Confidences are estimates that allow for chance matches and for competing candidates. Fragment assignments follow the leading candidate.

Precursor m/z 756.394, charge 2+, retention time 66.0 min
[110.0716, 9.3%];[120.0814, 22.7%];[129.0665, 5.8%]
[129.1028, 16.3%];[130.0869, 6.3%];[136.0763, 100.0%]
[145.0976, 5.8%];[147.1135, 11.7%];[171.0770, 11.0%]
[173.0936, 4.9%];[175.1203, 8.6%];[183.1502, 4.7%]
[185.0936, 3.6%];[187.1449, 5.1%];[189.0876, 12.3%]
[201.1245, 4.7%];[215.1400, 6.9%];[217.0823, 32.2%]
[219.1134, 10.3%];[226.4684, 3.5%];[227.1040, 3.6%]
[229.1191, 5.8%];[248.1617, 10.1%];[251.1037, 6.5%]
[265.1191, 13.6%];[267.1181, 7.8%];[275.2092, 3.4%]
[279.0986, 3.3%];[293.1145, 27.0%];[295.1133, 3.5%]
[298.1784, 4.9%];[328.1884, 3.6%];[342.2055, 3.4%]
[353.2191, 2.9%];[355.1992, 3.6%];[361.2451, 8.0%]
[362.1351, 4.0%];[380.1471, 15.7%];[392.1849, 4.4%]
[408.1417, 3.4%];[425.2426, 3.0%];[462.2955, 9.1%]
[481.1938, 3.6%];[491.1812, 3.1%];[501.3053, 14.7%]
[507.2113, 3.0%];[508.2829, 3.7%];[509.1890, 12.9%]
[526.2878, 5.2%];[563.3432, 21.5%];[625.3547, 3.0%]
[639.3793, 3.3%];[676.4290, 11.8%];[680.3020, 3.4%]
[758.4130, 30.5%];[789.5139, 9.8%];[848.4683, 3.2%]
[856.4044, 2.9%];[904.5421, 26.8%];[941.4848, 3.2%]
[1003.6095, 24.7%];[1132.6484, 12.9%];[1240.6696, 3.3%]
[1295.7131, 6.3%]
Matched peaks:
imm Y	136.0763
b2	217.0823
internal YE	293.1145
y8	904.5421
y9	1003.6095
y5	563.3432
y1-H2O	129.1028
b3	380.1471
internal YE-CO	265.1191
y10	1132.6484
b4	509.1890
a2	189.0876
y6	676.4290
y1	147.1135
y2	248.1617
y7	789.5139
y4	462.2955
y3	361.2451
internal IT	215.1400
internal DY-CO	251.1037
y11	1295.7131
y1-NH3	130.0869
internal EV	229.1191
internal IT-CO	187.1449
internal EV-CO	201.1245
internal YEV	392.1849
b3-H2O	362.1351
internal VDL	328.1884
a4	481.1938
internal DLI	342.2055
internal DYE	408.1417
internal DY	279.0986
b4-H2O	491.1812
internal DYEV	507.2113
Proposed sequence: TDYEVDLITTLTK
How sure: 99%
Could also be: none found
Modifications: none
Formula: C67H110N14O25
Monoisotopic mass: 1510.7767 Da
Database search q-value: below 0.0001
Neutral mass: 1510.773 Da
Residues the ladder does not order: T1-D2

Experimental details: Proteins were digested with trypsin. Peptides were fragmented with HCD.